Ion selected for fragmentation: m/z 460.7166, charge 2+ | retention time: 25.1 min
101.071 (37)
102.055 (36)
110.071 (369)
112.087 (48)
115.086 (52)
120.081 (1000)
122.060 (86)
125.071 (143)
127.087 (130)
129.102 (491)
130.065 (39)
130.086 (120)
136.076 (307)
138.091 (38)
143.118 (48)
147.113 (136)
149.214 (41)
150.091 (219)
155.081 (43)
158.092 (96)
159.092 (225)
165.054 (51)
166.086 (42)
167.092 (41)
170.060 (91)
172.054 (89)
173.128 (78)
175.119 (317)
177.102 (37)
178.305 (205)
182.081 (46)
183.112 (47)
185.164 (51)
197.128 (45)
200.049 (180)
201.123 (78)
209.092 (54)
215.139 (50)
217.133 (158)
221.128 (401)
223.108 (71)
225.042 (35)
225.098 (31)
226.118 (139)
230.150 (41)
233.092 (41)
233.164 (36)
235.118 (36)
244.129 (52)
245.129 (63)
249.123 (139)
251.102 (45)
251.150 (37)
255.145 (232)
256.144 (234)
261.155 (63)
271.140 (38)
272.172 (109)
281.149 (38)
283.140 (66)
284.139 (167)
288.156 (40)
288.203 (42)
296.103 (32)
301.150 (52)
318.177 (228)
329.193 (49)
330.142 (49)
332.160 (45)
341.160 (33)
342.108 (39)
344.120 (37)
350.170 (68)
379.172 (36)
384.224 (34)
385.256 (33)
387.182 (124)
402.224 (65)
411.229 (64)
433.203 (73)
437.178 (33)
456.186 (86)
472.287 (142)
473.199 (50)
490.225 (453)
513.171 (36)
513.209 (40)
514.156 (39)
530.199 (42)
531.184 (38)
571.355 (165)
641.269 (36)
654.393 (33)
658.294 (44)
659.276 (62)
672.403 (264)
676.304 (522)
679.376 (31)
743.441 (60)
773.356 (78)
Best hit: FPWGDGNK [firm]
Modifications: none
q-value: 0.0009
Organism: Scylla paramamosain
Assignments: [(120.08, "Imm-F"), (129.10, "y1-18"), (130.09, "y1-17"), (147.11, "y1"), (159.09, "Imm-W"), (217.13, "a2"), (244.13, "y2-17"), (245.13, "b2"), (261.16, "y2"), (301.15, "y3-17"), (318.18, "y3"), (330.14, "y6-17^2"), (341.16, "int. PWG"), (344.12, "int. GDGN"), (387.18, "y7^2"), (433.20, "y4"), (456.19, "int. PWGD"), (473.20, "y5-17"), (490.23, "y5"), (513.21, "int. PWGDG"), (658.29, "y6-18"), (659.28, "y6-17"), (676.30, "y6"), (773.36, "y7")]

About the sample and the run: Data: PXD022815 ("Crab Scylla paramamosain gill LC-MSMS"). Source species: Scylla paramamosain. The protease used was trypsin. Spectra from Orbitrap Fusion Lumos, fragmentation method HCD.